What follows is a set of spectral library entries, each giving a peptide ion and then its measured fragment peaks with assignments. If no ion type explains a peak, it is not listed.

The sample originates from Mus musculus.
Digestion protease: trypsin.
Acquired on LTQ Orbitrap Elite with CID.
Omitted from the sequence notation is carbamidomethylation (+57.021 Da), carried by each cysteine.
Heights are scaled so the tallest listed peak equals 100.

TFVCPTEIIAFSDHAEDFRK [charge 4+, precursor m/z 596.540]
> <mz>221.129</mz><i>15.1</i> = a2
> <mz>249.124</mz><i>10.6</i> = b2
> <mz>260.107</mz><i>3.8</i> = VC internal
> <mz>348.192</mz><i>3.6</i> = b3
> <mz>441.542</mz><i>1.2</i> = y11+++
> <mz>441.876</mz><i>1.2</i> = y11+++ iso1
> <mz>479.238</mz><i>4.7</i> = y12+++
> <mz>508.224</mz><i>2.2</i> = b4
> <mz>509.238</mz><i>2.0</i> = y8++
> <mz>516.932</mz><i>2.6</i> = y13+++
> <mz>517.265</mz><i>3.3</i> = y13+++ iso1
> <mz>534.515</mz><i>1.3</i> = y18++++
> <mz>552.760</mz><i>4.6</i> = y9++
> <mz>625.982</mz><i>5.0</i> = y16+++
> <mz>626.297</mz><i>25.0</i> = y10++
> <mz>661.811</mz><i>33.5</i> = y11++
> <mz>679.324</mz><i>18.9</i> = y17+++
> <mz>688.319</mz><i>1.4</i> = b6-H2O
> <mz>712.349</mz><i>50.6</i> = y18+++
> <mz>712.683</mz><i>100.0</i> = y18+++ iso1
> <mz>718.354</mz><i>18.1</i> = y12++
> <mz>774.896</mz><i>5.0</i> = y13++
> <mz>817.362</mz><i>1.2</i> = b7-H2O
> <mz>835.371</mz><i>9.5</i> = b7
> <mz>839.419</mz><i>1.7</i> = y14++
> <mz>839.921</mz><i>2.3</i> = y14++ iso1
> <mz>938.469</mz><i>12.1</i> = y16++
> <mz>938.967</mz><i>20.6</i> = y16++ iso1
> <mz>948.450</mz><i>12.2</i> = b8
> <mz>1061.525</mz><i>1.1</i> = b9
Est. probability: 99%

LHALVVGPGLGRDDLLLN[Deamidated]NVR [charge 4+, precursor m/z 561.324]
> <mz>274.189</mz><i>2.4</i> = y2
> <mz>308.675</mz><i>36.1</i> = y5++
> <mz>365.218</mz><i>14.5</i> = y6++
> <mz>388.232</mz><i>11.4</i> = y3
> <mz>422.755</mz><i>2.4</i> = b9++
> <mz>467.593</mz><i>2.9</i> = b14+++
> <mz>479.300</mz><i>23.6</i> = b10++
> <mz>503.259</mz><i>90.1</i> = y4
> <mz>505.285</mz><i>11.5</i> = b15+++
> <mz>518.289</mz><i>34.0</i> = y14+++
> <mz>534.344</mz><i>5.6</i> = b5
> <mz>537.297</mz><i>24.9</i> = y15+++
> <mz>542.984</mz><i>59.0</i> = b16+++
> <mz>556.816</mz><i>3.9</i> = p-H2O++++
> <mz>570.323</mz><i>4.9</i> = y16+++
> <mz>580.680</mz><i>52.6</i> = b17+++
> <mz>599.321</mz><i>3.8</i> = y5-NH3
> <mz>616.343</mz><i>87.7</i> = y5
> <mz>619.022</mz><i>4.3</i> = b18+++
> <mz>633.409</mz><i>15.0</i> = b6
> <mz>643.349</mz><i>34.7</i> = y11++
> <mz>690.065</mz><i>2.3</i> = b20+++
> <mz>690.430</mz><i>21.4</i> = b7
> <mz>699.886</mz><i>5.9</i> = y12++
> <mz>700.890</mz><i>14.1</i> = b14++
> <mz>728.403</mz><i>6.6</i> = y13++
> <mz>729.424</mz><i>10.8</i> = y6
> <mz>757.430</mz><i>97.3</i> = b15++
> <mz>768.413</mz><i>2.4</i> = y14-NH3++
> <mz>776.928</mz><i>13.3</i> = y14++
> <mz>804.962</mz><i>2.6</i> = b16-H2O++
> <mz>805.443</mz><i>7.9</i> = y15++
> <mz>813.973</mz><i>100.0</i> = b16++
> <mz>844.513</mz><i>2.1</i> = b9
Est. probability: 90%
Lower-ranked matches: LHALVVGPGLGRDDLLLNN[Deamidated]VR (5%)